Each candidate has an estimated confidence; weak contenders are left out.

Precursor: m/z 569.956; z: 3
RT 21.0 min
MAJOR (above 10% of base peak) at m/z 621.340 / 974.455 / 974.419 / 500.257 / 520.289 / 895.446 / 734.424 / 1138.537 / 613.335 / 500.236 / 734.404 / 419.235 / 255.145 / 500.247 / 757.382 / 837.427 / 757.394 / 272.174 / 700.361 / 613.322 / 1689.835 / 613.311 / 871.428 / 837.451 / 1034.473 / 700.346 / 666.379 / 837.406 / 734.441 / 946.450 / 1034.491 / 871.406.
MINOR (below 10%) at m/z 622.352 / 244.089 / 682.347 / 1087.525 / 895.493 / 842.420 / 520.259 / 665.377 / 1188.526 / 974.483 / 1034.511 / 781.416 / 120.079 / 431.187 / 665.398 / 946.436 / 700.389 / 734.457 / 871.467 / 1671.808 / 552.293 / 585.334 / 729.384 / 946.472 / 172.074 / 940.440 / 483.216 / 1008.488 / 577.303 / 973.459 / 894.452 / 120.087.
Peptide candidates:
- RDLDLSGNCLTTFPR 99%
PTMs: none
Share of listed intensity explained: 45%
Bond coverage: 10 of 14
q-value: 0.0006
Source protein: Transforming growth factor beta activator LRRC33 (NRROS, Q86YC3)
Neutral mass: 1706.846 Da
Residues whose order the peaks leave open: R1-D4, P14-R15
Annotation:
m/z 621.340: y5
m/z 974.419: b9
m/z 520.289: y4
m/z 734.424: y6
m/z 613.335: b5
m/z 419.235: y3
m/z 255.145: y2-NH3
m/z 500.247: b4
m/z 757.382: b7
m/z 837.427: y7
m/z 272.174: y2
m/z 700.361: b6
m/z 871.428: b8
m/z 682.347: b6-H2O
m/z 1087.525: b10
m/z 120.079: Imm-F
m/z 946.436: a9
m/z 585.334: a5
m/z 483.216: b4-NH3
m/z 1008.488: y9

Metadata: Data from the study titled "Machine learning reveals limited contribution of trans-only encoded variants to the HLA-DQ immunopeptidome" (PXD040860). The sample originates from Homo sapiens. Experimental condition: run type: fraction series; strain: IHW09090; material: HLA-homozygous B lymphoblastoid cells; medium: RPMI with 15% fetal bovine serum and sodium pyruvate; extract: HLA-DQ-bound peptides (SPVL3 antibody affinity eluate); fraction: RP-HPLC fraction 22. Note that the peptides were measured with no protease digestion. MS/MS acquired on TripleTOF 5600.